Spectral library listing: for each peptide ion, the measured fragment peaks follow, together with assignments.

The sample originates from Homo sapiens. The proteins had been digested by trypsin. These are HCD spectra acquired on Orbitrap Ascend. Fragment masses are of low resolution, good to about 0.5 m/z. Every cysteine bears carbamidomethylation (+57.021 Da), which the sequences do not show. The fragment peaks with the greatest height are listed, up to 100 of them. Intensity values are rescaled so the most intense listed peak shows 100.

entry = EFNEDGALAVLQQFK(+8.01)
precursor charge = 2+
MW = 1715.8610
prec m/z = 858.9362
#M/Z, Intensity [%], assignment
155.1, 8.7, y1
185.1, 15.3, 
215.9, 9.0, 
226.0, 23.7, 
227.0, 13.0, 
231.0, 42.4, 
242.1, 19.3, 
244.1, 26.3, 
245.1, 9.2, 
249.1, 41.0, a2
257.0, 11.5, 
259.1, 30.7, b2-H2O
277.1, 17.7, b2
284.1, 15.7, 
285.1, 8.6, 
288.3, 10.0, 
300.2, 10.3, 
302.2, 20.9, y2
311.3, 9.9, 
313.1, 11.1, 
334.0, 8.9, 
341.1, 13.2, 
342.2, 13.9, 
355.1, 17.0, 
358.0, 12.1, 
359.1, 11.7, 
370.2, 22.2, 
373.1, 64.7, b3-H2O
391.1, 16.5, b3
398.1, 10.3, 
402.0, 9.2, 
411.3, 10.7, 
412.2, 40.1, y3-H2O
413.2, 24.9, 
416.1, 9.5, 
424.2, 11.7, 
430.2, 22.1, y3
440.4, 9.6, 
468.1, 10.8, 
469.2, 11.3, 
487.1, 11.7, 
502.3, 22.4, b4-H2O
510.3, 9.1, 
520.1, 11.9, b4
528.3, 11.5, 
529.5, 10.1, 
540.3, 37.4, y4-H2O
541.2, 32.4, 
542.1, 9.2, 
552.2, 8.9, 
557.3, 10.7, 
558.3, 38.9, y4
580.3, 8.5, 
582.3, 14.6, 
586.8, 8.5, 
593.8, 9.4, 
600.3, 8.9, 
613.5, 9.8, 
618.1, 8.8, b5-NH3
627.4, 8.5, 
642.7, 12.7, 
653.3, 9.2, 
654.4, 21.2, y5-NH3
657.3, 17.7, 
659.5, 11.0, 
671.5, 84.4, y5
672.1, 11.1, 
674.3, 16.0, b6-H2O
692.5, 16.8, 
714.6, 8.6, 
728.4, 11.2, 
740.4, 12.4, 
741.5, 10.9, 
745.1, 20.2, 
746.3, 12.0, 
747.3, 11.9, 
749.6, 19.8, 
770.5, 55.9, y6
781.2, 14.6, 
817.3, 13.6, 
818.5, 13.2, 
826.3, 13.7, 
831.4, 8.9, 
840.5, 10.9, 
841.5, 100.0, y7
942.6, 24.5, 
943.7, 27.1, 
953.6, 12.9, 
954.6, 97.5, y8
986.5, 9.5, 
1025.6, 21.2, y9
1082.7, 75.4, y10
1186.6, 9.7, 
1187.7, 14.7, 
1189.7, 9.3, 
1197.7, 66.1, y11
1270.6, 12.2, 
1300.8, 10.1, 
1326.8, 28.5, y12
1440.7, 17.1, y13
//
Chance of being right: 99%

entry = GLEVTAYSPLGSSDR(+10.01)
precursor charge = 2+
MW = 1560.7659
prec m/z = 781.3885
#M/Z, Intensity [%], assignment
137.1, 10.9, 
143.1, 7.9, a2
155.1, 11.4, 
171.1, 5.2, b2
181.1, 30.1, 
185.1, 8.4, y1
213.2, 3.4, 
229.1, 62.6, 
244.0, 3.4, 
254.1, 17.4, 
255.1, 3.0, 
257.0, 27.1, 
258.1, 3.0, 
283.2, 6.1, 
284.2, 3.9, 
300.2, 5.4, 
301.1, 2.9, 
342.1, 36.4, 
343.1, 3.0, 
353.2, 8.9, 
355.0, 3.0, 
370.2, 50.1, y3-NH3
371.1, 4.6, y3-NH3 M+1
401.1, 3.2, 
427.2, 13.6, 
430.2, 3.1, 
470.2, 3.0, 
479.2, 6.8, 
484.2, 3.9, 
500.3, 7.6, b5
510.2, 11.2, 
513.2, 3.2, y5-H2O
528.3, 7.7, 
529.3, 7.2, 
531.2, 3.5, y5
537.3, 3.6, 
547.2, 4.0, 
552.5, 4.5, 
557.3, 12.3, 
559.3, 3.2, 
570.2, 3.5, 
613.3, 3.2, 
614.1, 3.1, 
622.1, 3.5, 
622.9, 4.0, 
627.3, 2.9, y6-NH3
630.5, 6.8, 
639.2, 6.4, 
657.3, 15.1, 
658.2, 4.2, 
663.4, 9.6, 
666.4, 4.7, 
671.4, 5.6, 
672.3, 4.2, 
675.4, 3.4, 
676.3, 3.1, 
681.4, 3.3, 
690.5, 3.1, 
696.5, 3.1, 
699.4, 5.3, 
714.5, 5.4, 
717.3, 3.7, 
719.9, 12.7, 
728.9, 100.0, 
735.3, 4.2, 
741.4, 9.2, y7
743.4, 8.9, 
771.3, 7.9, 
772.6, 4.7, 
798.6, 3.8, 
800.5, 24.3, 
816.4, 6.1, 
822.5, 2.9, 
823.5, 3.0, 
828.4, 12.9, y8
834.4, 4.0, 
900.4, 10.1, b9-H2O
911.5, 4.2, 
915.4, 3.4, 
929.5, 18.1, 
933.6, 3.4, 
934.4, 2.9, 
939.4, 3.9, 
957.4, 30.4, 
958.3, 4.3, 
991.5, 13.4, y9
1030.6, 12.7, 
1062.5, 10.2, y10
1069.5, 4.1, 
1076.4, 8.7, 
1086.5, 4.7, 
1087.6, 94.2, 
1088.5, 6.6, 
1104.4, 21.5, 
1163.6, 17.9, y11
1200.7, 27.1, 
1203.5, 9.6, 
1244.7, 7.4, 
1262.7, 4.5, 
1341.5, 4.4, 
//
Chance of being right: 99%

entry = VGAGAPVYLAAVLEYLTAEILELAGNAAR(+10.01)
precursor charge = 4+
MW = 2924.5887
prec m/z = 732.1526
#M/Z, Intensity [%], assignment
175.2, 9.6, 
185.1, 16.4, 
215.2, 12.5, 
233.3, 12.6, 
242.9, 13.0, 
249.1, 10.4, 
257.1, 21.6, 
285.3, 11.0, y6^2 or b4
286.1, 9.8, 
302.2, 10.0, 
306.4, 11.7, 
313.0, 12.2, 
314.1, 12.5, 
326.1, 10.3, 
327.4, 15.0, y3
356.1, 22.5, 
360.2, 26.4, 
368.4, 9.1, 
374.1, 10.0, 
413.2, 10.4, 
414.6, 41.4, 
415.4, 29.2, 
450.2, 37.6, 
458.5, 12.0, 
469.4, 10.8, 
471.1, 10.1, 
485.6, 41.5, 
497.3, 17.8, 
498.2, 99.3, y5
499.2, 10.3, y5 M+1
518.3, 11.0, 
528.4, 13.5, 
543.7, 16.6, 
552.4, 19.4, 
553.2, 10.4, 
560.3, 10.4, 
569.4, 100.0, y6
578.2, 12.4, 
586.7, 10.2, 
590.2, 12.5, 
591.7, 9.3, 
592.3, 12.3, 
615.5, 17.8, 
616.4, 9.3, 
619.6, 10.6, y12^2
621.2, 9.3, 
641.5, 12.2, 
656.2, 17.9, 
657.1, 9.6, 
663.4, 13.2, 
664.3, 23.8, 
681.4, 17.1, 
682.4, 61.4, y7
686.5, 9.5, 
687.6, 11.2, 
707.4, 13.4, 
708.3, 14.9, 
714.4, 30.4, 
715.4, 58.6, b8
716.5, 15.7, b8 M+1
721.0, 9.1, 
729.5, 23.1, 
758.2, 9.7, 
779.8, 10.5, 
793.4, 24.4, 
794.5, 12.1, 
799.2, 12.5, 
800.4, 10.1, 
803.5, 16.6, 
810.4, 11.6, 
811.5, 75.0, y8
812.5, 21.6, y8 M+1
828.5, 24.4, b9
838.5, 16.0, 
842.6, 14.1, 
849.6, 9.6, 
863.3, 10.3, 
871.4, 11.4, 
881.4, 11.3, 
888.5, 10.1, 
899.6, 24.2, b10
915.5, 16.2, 
923.5, 21.4, 
924.6, 64.1, y9
925.5, 9.7, y9 M+1
934.4, 9.3, 
956.6, 28.3, 
970.6, 51.6, b11
971.4, 20.4, 
999.8, 11.9, 
1027.9, 15.8, 
1037.7, 34.6, y10
1069.7, 44.4, b12
1078.4, 12.7, 
1103.7, 9.6, 
1166.7, 16.5, y11
1237.7, 20.3, y12
1311.8, 15.8, b14
1315.7, 9.6, 
1338.8, 31.5, y13
//
Chance of being right: 99%

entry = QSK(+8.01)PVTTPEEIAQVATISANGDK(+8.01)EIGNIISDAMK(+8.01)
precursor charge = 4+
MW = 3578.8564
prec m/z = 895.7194
#M/Z, Intensity [%], assignment
155.1, 8.1, y1
183.1, 8.5, 
185.1, 8.5, 
200.0, 12.1, 
227.1, 14.4, 
242.1, 9.8, 
282.1, 10.8, 
313.2, 8.2, 
356.1, 26.7, 
357.2, 17.9, 
381.3, 9.0, 
469.2, 17.7, 
480.2, 8.9, 
484.4, 8.9, 
488.6, 8.3, 
500.3, 11.3, 
518.3, 9.2, 
519.3, 16.8, 
520.4, 11.9, 
535.3, 14.1, y10^2
540.3, 8.9, 
544.2, 15.8, 
545.2, 14.6, 
553.1, 36.9, b10^2
559.3, 22.4, y5
566.3, 9.1, 
587.3, 10.0, 
596.5, 10.5, 
600.6, 11.1, 
604.6, 9.5, 
605.5, 9.0, 
609.8, 23.7, b11^2
631.6, 8.9, 
632.4, 14.1, b6-NH3
633.4, 17.5, 
636.3, 9.6, 
639.0, 17.3, 
642.7, 8.7, 
645.5, 16.5, b12^2
653.7, 13.8, 
668.3, 16.6, 
672.3, 26.1, y6
688.3, 8.5, 
692.2, 8.7, 
700.4, 14.4, 
709.5, 18.3, b13^2
732.4, 14.6, b7-H2O
733.5, 10.6, 
735.7, 8.2, 
741.5, 9.4, 
749.7, 9.4, 
750.5, 25.1, b7
751.5, 8.5, b7 M+1
752.4, 8.0, 
758.6, 8.4, 
785.4, 9.2, 
810.6, 10.1, 
811.6, 10.2, 
835.7, 8.0, 
845.6, 9.7, 
846.6, 8.9, 
847.6, 9.1, b8
864.7, 8.9, 
869.3, 8.1, 
877.8, 9.5, 
880.7, 8.9, 
881.5, 13.2, 
886.7, 13.2, 
889.8, 38.9, y17^2
890.6, 17.4, 
938.6, 8.2, 
944.5, 17.3, 
946.5, 29.0, y18^2
956.6, 20.9, y9
969.2, 8.2, 
997.1, 49.4, y19^2
1022.6, 10.1, 
1023.7, 20.7, 
1024.8, 9.6, 
1031.9, 16.6, 
1032.7, 100.0, y20^2
1033.5, 14.3, 
1036.6, 10.3, 
1069.7, 16.2, y10
1077.7, 8.8, 
1081.9, 34.8, y21^2
1082.7, 16.5, 
1085.5, 11.0, 
1088.8, 14.9, 
1105.6, 23.8, b10
1137.5, 17.1, 
1146.2, 40.7, y22^2
1172.8, 10.5, 
1181.7, 39.0, y23^2
1198.6, 9.1, y11
1206.9, 9.1, 
1218.7, 9.0, b11
1222.5, 8.8, 
1289.7, 11.0, b12
1778.9, 10.4, y17
//
Chance of being right: 99%

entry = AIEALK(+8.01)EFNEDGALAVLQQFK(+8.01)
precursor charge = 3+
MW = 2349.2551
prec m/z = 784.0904
#M/Z, Intensity [%], assignment
157.1, 27.0, a2
183.0, 4.8, 
185.1, 29.3, b2
240.1, 5.7, 
242.1, 26.7, 
244.2, 4.7, 
258.1, 4.7, 
272.1, 5.1, 
284.2, 5.7, y2-H2O
286.1, 6.0, 
302.2, 5.3, y2
311.2, 7.8, 
313.2, 25.1, 
314.2, 8.7, 
325.2, 4.4, 
329.1, 7.2, 
341.2, 9.6, 
357.1, 4.5, 
373.1, 4.3, 
377.3, 8.0, 
383.2, 4.0, 
385.2, 8.4, b4
395.2, 38.6, 
396.2, 12.0, 
397.1, 4.5, 
400.2, 7.4, 
411.3, 4.9, 
412.2, 6.5, 
413.1, 5.6, 
414.2, 4.9, 
424.2, 4.0, 
430.2, 5.0, y3
442.2, 7.5, 
450.4, 4.4, 
468.2, 6.3, 
495.3, 7.5, 
498.3, 5.4, b5
508.3, 12.1, 
509.3, 5.2, 
513.3, 10.3, 
525.4, 3.9, 
527.2, 5.2, 
540.3, 8.6, y4-H2O
541.3, 11.4, y4-NH3
558.3, 12.0, y4
562.6, 5.2, 
572.3, 4.5, 
580.6, 4.5, 
598.5, 5.5, 
625.5, 4.2, 
627.6, 4.7, 
634.4, 6.0, b6
654.4, 6.5, 
663.5, 10.1, b12^2
670.4, 4.7, 
671.4, 20.3, y5
676.4, 5.1, 
681.4, 5.4, 
685.0, 5.0, 
686.4, 4.3, 
694.4, 12.5, 
695.4, 3.9, 
698.9, 12.3, b13^2
719.4, 4.1, 
743.1, 4.3, 
753.5, 5.7, 
763.7, 5.7, 
770.5, 23.9, y6
771.4, 6.7, y6 M+1
772.5, 5.3, 
774.9, 7.6, 
828.4, 5.9, 
840.4, 7.7, b16^2
841.6, 32.3, y7
854.4, 19.1, 
855.3, 4.1, 
885.4, 3.9, 
910.6, 6.5, b8
923.6, 5.3, 
941.6, 67.0, 
942.5, 4.6, 
954.6, 22.7, y8
955.5, 6.7, y8 M+1
988.4, 3.9, 
1012.6, 6.9, 
1024.7, 6.6, b9
1054.7, 58.3, 
1082.7, 10.4, y10
1083.6, 9.5, 
1084.5, 4.6, 
1125.7, 41.2, 
1141.5, 5.3, 
1197.7, 4.4, y11
1208.7, 4.5, 
1226.7, 100.0, 
1227.7, 5.5, 
1259.8, 4.0, 
1325.7, 7.0, b12
1382.8, 15.9, 
1396.7, 8.5, b13
//
Chance of being right: 99%